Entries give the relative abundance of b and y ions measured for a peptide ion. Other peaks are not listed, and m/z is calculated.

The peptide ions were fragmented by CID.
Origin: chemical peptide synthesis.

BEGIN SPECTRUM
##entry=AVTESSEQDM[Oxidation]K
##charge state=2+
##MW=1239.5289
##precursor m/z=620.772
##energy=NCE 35
#	m/z	intensité	attribution
1	535.719	100.0	y9^2+
2	840.340	47.3	y7
3	753.308	27.3	y6
4	1070.431	27.3	y9
5	969.383	18.2	y8
6	409.175	16.4	y3
7	537.234	14.6	y4
8	575.267	12.7	b6
9	666.276	12.7	y5
10	488.235	10.9	b5
11	585.253	10.9	y10^2+
12	832.368	10.9	b8
13	1094.431	10.9	b10
14	294.148	9.1	y2
15	947.395	9.1	b9
16	272.160	7.3	b3
17	401.203	7.3	b4
18	704.310	5.5	b7
19	485.195	3.6	y8^2+
END SPECTRUM

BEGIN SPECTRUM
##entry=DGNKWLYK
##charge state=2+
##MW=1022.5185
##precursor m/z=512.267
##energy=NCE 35
#	m/z	intensité	attribution
1	454.753	100.0	y7^2+
2	609.340	19.0	y4
3	310.176	16.0	y2
4	714.357	14.0	b6
5	877.420	14.0	b7
6	423.260	8.0	y3
7	737.434	7.0	y5
8	426.242	6.0	y6^2+
9	601.273	4.0	b5
10	147.113	2.0	y1
11	415.194	2.0	b4
12	439.214	2.0	b7^2+
13	287.099	1.0	b3
14	369.221	1.0	y5^2+
15	851.477	1.0	y6
END SPECTRUM

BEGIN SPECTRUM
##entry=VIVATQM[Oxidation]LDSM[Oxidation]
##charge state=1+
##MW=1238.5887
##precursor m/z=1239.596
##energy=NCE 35
#	m/z	intensité	attribution
1	987.518	100.0	b9
2	928.375	91.0	y8
3	1074.550	85.0	b10
4	872.491	71.0	b8
5	759.407	52.0	b7
6	1027.443	51.0	y9
7	857.338	45.0	y7
8	628.232	40.0	y5
9	756.290	28.0	y6
10	612.372	17.0	b6
11	1140.527	4.0	y10
12	481.196	3.0	y4
END SPECTRUM

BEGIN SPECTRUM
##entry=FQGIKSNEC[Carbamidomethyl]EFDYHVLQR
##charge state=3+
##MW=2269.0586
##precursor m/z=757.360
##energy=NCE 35
#	m/z	intensité	attribution
1	748.335	100.0	y11^2+
2	997.973	43.0	y16^2+
3	652.389	20.0	y5
4	728.314	19.0	b12^2+
5	515.330	18.0	y4
6	912.920	17.0	y14^2+
7	815.452	13.0	y6
8	683.814	12.0	y10^2+
9	1048.481	12.0	b17^2+
10	416.262	11.0	y3
11	904.452	11.0	b8
12	848.873	10.0	y13^2+
13	927.909	10.0	b15^2+
14	1077.548	9.0	y8
15	930.479	8.0	y7
16	276.134	7.0	b2
17	465.743	7.0	y7^2+
18	878.375	7.0	b14^2+
19	333.156	6.0	b3
20	408.230	6.0	y6^2+
21	969.462	6.0	y15^2+
22	539.277	5.0	y8^2+
23	574.335	5.0	b5
24	603.799	5.0	y9^2+
25	661.367	5.0	b6
26	805.357	5.0	y12^2+
27	1193.526	5.0	b10
28	446.240	4.0	b4
29	597.266	4.0	b10^2+
30	775.410	4.0	b7
31	809.846	4.0	b13^2+
32	984.451	4.0	b16^2+
33	1062.002	4.0	y17^2+
34	1455.621	4.0	b12
35	326.698	3.0	y5^2+
36	532.745	3.0	b9^2+
37	258.169	2.0	y4^2+
38	287.671	2.0	b5^2+
39	303.178	2.0	y2
40	331.187	2.0	b6^2+
41	452.730	2.0	b8^2+
42	670.801	2.0	b11^2+
43	1064.483	2.0	b9
44	1206.590	2.0	y9
45	1340.594	2.0	b11
46	1366.621	2.0	y10
47	1618.684	2.0	b13
END SPECTRUM

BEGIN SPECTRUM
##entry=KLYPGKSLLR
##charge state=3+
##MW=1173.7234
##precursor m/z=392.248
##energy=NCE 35
#	m/z	intensité	attribution
1	385.748	100.0	y7^2+
2	523.821	41.9	y9^2+
3	488.319	25.8	y4
4	467.279	22.6	y8^2+
5	175.119	19.4	y1
6	401.287	19.4	y3
7	288.203	16.1	y2
8	502.302	16.1	b4
9	444.271	9.7	b8^2+
10	201.147	6.5	y3^2+
11	244.663	6.5	y4^2+
12	337.221	6.5	y6^2+
13	344.213	6.5	b6^2+
14	405.250	6.5	b3
15	500.813	6.5	b9^2+
16	559.324	6.5	b5
17	687.419	6.5	b6
END SPECTRUM

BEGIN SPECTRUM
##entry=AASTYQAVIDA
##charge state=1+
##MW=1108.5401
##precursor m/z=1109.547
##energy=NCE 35
#	m/z	intensité	attribution
1	905.473	100.0	b9
2	792.389	81.0	b8
3	1020.500	66.0	b10
4	693.320	17.0	b7
5	622.283	7.0	b6
6	616.330	6.0	y6
7	779.393	4.0	y7
8	967.473	2.0	y9
9	488.271	1.0	y5
10	494.225	1.0	b5
11	880.441	1.0	y8
END SPECTRUM

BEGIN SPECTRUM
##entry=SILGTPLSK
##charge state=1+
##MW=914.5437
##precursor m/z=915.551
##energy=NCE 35
#	m/z	intensité	attribution
1	444.282	100.0	y4
2	715.435	34.0	y7
3	602.351	22.0	y6
4	545.329	6.0	y5
5	769.445	5.0	b8
6	347.229	3.0	y3
7	472.277	3.0	b5
8	682.413	3.0	b7
9	569.329	2.0	b6
10	828.519	1.0	y8
END SPECTRUM

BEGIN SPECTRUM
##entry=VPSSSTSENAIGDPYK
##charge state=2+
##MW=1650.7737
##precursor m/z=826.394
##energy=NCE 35
#	m/z	intensité	attribution
1	776.860	100.0	y15^2+
2	407.229	50.0	y3
3	1245.559	42.0	b13
4	1194.564	36.0	y11
5	579.277	32.0	y5
6	1093.516	31.0	y10
7	1073.511	22.0	b11
8	1455.660	20.0	y14
9	1281.596	18.0	y12
10	692.361	15.0	y6
11	877.441	12.0	y8
12	763.398	10.0	y7
13	1006.484	10.0	y9
14	522.256	9.0	y4
15	1368.628	9.0	y13
16	458.225	7.0	b5
17	775.347	7.0	b8
18	1505.675	6.0	b15
19	559.272	4.0	b6
20	646.304	4.0	b7
21	684.818	4.0	y13^2+
22	889.390	4.0	b9
23	960.427	4.0	b10
24	371.193	3.0	b4
25	1552.713	3.0	y15
26	310.176	2.0	y2
27	641.302	2.0	y12^2+
28	728.334	2.0	y14^2+
29	1130.532	2.0	b12
30	284.160	1.0	b3
31	547.262	1.0	y10^2+
END SPECTRUM

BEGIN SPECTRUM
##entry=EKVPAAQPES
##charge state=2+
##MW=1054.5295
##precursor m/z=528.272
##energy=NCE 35
#	m/z	intensité	attribution
1	332.145	100.0	y3
2	699.331	86.0	y7
3	724.399	45.0	b7
4	460.204	39.0	y4
5	357.213	29.0	b3
6	475.751	29.0	b9^2+
7	798.399	20.0	y8
8	596.340	19.0	b6
9	258.145	5.0	b2
10	602.278	5.0	y6
11	235.092	3.0	y2
12	454.266	3.0	b4
13	411.229	2.0	b8^2+
14	463.751	2.0	y9^2+
15	950.494	2.0	b9
END SPECTRUM

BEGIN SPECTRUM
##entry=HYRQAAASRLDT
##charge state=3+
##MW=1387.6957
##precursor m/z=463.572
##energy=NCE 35
#	m/z	intensité	attribution
1	626.326	100.0	y11^2+
2	443.220	41.6	b8^2+
3	457.231	24.7	b3
4	364.185	19.1	b6^2+
5	662.347	14.6	y6
6	544.794	13.5	y10^2+
7	328.667	11.2	b5^2+
8	635.326	11.2	b11^2+
9	399.704	10.1	b7^2+
10	591.310	9.0	y5
11	348.177	5.6	y3
12	293.148	4.5	b4^2+
13	733.384	4.5	y7
14	301.130	3.4	b2
15	521.271	3.4	b9^2+
16	656.326	3.4	b5
17	229.119	2.2	b3^2+
18	504.278	2.2	y4
19	577.812	2.2	b10^2+
20	585.289	2.2	b4
21	727.363	2.2	b6
22	804.421	2.2	y8
END SPECTRUM

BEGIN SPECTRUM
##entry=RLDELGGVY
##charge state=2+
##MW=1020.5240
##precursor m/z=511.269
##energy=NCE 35
#	m/z	intensité	attribution
1	840.457	100.0	b8
2	420.732	46.0	b8^2+
3	182.081	33.0	y1
4	741.389	30.0	b7
5	627.346	12.0	b5
6	281.150	8.0	y2
7	684.367	8.0	b6
8	395.193	7.0	y4
9	371.198	4.0	b7^2+
10	338.171	3.0	y3
11	385.219	3.0	b3
END SPECTRUM